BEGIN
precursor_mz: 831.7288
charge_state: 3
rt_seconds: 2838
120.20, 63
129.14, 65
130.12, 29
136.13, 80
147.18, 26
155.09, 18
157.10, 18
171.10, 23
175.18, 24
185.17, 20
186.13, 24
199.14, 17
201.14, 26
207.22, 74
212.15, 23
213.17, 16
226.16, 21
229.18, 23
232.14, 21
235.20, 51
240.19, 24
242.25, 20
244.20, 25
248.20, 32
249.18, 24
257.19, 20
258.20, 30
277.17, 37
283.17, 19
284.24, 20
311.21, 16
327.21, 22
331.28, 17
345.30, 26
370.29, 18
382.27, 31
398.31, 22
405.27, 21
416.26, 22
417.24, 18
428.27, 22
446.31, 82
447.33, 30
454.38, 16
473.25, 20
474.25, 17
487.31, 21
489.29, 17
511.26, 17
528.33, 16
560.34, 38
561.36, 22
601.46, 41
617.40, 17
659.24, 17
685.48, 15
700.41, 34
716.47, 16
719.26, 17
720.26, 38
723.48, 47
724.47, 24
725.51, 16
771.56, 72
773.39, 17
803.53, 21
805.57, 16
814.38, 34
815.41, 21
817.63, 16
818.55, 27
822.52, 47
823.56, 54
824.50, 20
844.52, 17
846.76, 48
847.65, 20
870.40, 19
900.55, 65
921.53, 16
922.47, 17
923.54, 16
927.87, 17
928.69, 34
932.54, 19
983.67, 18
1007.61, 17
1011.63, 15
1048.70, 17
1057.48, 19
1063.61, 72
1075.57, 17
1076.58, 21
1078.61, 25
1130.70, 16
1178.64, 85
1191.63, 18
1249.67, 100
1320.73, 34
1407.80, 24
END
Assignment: AYFEQYGPVKDC(+57.02)NVVYNPTTK
Conf.: 99%
Formula: C113H165N27O35S
Theoretical neutral mass: 2492.1682 Da
Precursor mass error: -1.5 ppm
Intensity explained: 31%
Backbone bonds with an ion: 13 of 20
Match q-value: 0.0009
Protein: RRM domain-containing protein (A0A913YWC9)
Protein positions: 28-48
Species: Exaiptasia diaphana
Residues whose order the peaks leave open: A1-Y2, Q5-Y6, G7-V9, K10-N13
Ions assigned: 120.20 F immonium; 129.14 y1-H2O; 136.13 Y immonium; 147.18 y1; 175.18 y3^2; 207.22 a2; 235.20 b2; 248.20 y2; 331.28 y3-H2O; 382.27 b3; 428.27 y4-H2O; 446.31 y4; 447.33 y4 M+1; 511.26 b4; 560.34 y5; 720.26 y12^2; 723.48 y6; 724.47 y6 M+1; 822.52 y7; 846.76 y15^2; 921.53 y8

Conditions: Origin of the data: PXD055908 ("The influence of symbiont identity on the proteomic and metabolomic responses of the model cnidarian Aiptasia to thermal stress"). The biological material was derived from Exaiptasia diaphana. Experimental condition: material: host tissue fraction (symbionts removed). Digestion protease: trypsin. Fragmentation by HCD; spectra measured on Orbitrap Fusion Lumos. The fragment scans are low resolution (about ±0.5 m/z).